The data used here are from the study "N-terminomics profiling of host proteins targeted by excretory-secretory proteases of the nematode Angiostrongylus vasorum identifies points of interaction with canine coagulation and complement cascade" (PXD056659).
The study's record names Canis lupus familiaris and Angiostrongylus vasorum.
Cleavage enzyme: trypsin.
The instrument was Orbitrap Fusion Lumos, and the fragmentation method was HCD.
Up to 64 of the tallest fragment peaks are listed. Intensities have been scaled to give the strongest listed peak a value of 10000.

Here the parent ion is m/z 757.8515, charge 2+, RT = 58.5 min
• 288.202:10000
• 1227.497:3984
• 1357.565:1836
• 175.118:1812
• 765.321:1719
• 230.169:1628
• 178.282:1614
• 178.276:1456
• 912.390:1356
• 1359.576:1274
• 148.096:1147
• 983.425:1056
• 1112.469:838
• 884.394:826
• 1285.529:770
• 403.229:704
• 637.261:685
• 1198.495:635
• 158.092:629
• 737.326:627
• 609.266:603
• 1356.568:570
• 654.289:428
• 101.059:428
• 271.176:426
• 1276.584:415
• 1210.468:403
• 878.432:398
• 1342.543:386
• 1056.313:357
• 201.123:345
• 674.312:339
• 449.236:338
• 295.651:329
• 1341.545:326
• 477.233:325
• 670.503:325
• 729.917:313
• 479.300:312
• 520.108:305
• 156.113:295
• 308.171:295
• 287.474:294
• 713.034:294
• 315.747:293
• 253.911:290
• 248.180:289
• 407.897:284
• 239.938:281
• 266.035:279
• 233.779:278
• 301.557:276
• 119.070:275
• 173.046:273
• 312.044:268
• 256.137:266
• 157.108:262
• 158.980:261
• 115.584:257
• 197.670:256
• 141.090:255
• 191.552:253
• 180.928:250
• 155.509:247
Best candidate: [TMT6plex]-SC[Carbamidomethyl]C[Carbamidomethyl]QFAEDLR
P(correct): 99%
Molecular formula: C59[13C]4H100N17[15N]O21S2
Monoisotopic mass: 1513.6856 Da
Precursor error: +1.9 ppm
Matched intensity: 60%
Cleavages seen: 9 of 9
Cleavage: one end was not made by the enzyme
Marked peaks:
y(2) 288.202
b(8) 1227.497
y(1) 175.118
b(4) 765.321
whole tag 230.169
b(5) 912.390
b(6) 983.425
b(7) 1112.469
a(5) 884.394
y(3) 403.229
b(3) 637.261
y(9) 1198.495
y(1)-NH3 158.092
a(4) 737.326
a(3) 609.266
y(2)-NH3 271.176
b(8)-NH3 1210.468
y(7) 878.432
a(2) 449.236
b(2) 477.233
y(1)-H2O 157.108